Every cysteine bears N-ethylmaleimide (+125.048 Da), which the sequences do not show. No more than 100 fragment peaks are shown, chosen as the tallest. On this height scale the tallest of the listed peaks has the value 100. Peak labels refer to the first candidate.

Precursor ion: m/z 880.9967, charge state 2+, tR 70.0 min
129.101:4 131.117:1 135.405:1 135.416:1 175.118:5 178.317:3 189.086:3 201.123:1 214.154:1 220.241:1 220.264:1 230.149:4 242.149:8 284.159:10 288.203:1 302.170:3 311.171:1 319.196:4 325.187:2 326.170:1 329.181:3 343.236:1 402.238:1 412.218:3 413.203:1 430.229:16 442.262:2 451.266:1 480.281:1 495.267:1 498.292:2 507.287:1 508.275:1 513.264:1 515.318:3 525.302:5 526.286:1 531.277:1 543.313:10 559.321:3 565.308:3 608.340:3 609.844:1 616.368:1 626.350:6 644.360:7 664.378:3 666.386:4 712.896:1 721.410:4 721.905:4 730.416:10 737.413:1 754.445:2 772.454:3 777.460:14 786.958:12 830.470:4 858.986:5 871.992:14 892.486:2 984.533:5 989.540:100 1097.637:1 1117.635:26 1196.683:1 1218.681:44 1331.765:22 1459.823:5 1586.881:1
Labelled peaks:
- y_8, 989.540
- y_10, 1218.681
- y_9, 1117.635
- y_11, 1331.765
- b_4, 430.229
- precursor-H2O^2, 871.992
- y_6, 777.460
- y_13^2, 786.958
- y_12^2, 730.416
- b_5, 543.313
- b_3-H2O, 284.159
- int(LQ), 242.149
- b_6, 644.360
- b_6-H2O, 626.350
- b_5-H2O, 525.302
- y_12, 1459.823
- y_1, 175.118
- b_9, 984.533
- y_12-NH3^2, 721.905
- y_14^2, 830.470
- y_12-H2O^2, 721.410
- int(TK), 230.149
- y_11^2, 666.386
- b_4-H2O, 412.218
- a_5, 515.318
- b_7, 772.454
- b_2, 189.086
- y_9^2, 559.321
- y_5, 664.378
- y_4, 565.308
- b_3, 302.170
- int(SLQ), 329.181
- y_7, 892.486
- b_7-H2O, 754.445
- int(SLQL), 442.262
- int(LTK), 343.236
- int(PDI), 326.170
- y_3, 451.266
- b_5-NH3, 526.286
- int(LQ-CO), 214.154
- y_2, 288.203
- b_14, 1586.881
- y_10^2, 609.844
- b_11, 1196.683
- int(SLQ-H2O), 311.171
- b_4-NH3, 413.203
- a_6, 616.368
- int(SL), 201.123
Best hit: TSLQLTKPDIVNYLR (confidence 99%)
Mods: none
Chemical formula: C79H133N21O24
Precursor mass error: -2.5 ppm
Bond coverage: 14 of 14
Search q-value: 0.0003
Neutral mass: 1759.979 Da
Order not shown by the fragments: none

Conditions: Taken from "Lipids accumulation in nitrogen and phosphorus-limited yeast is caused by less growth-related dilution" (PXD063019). Species in the dataset: Yarrowia lipolytica and Rhodotorula toruloides. Cryomilled cells lysed in SDS, reduced, NEM-alkylated, methanol-chloroform precipitated, UPS2 spiked, LysC/trypsin digested, medium-pH reverse-phase fractionated into 24 fractions; label-free DDA on nLC-1200 with Orbitrap Fusion Lumos, 90-min gradient. The digesting enzyme was trypsin. Ions fragmented via HCD.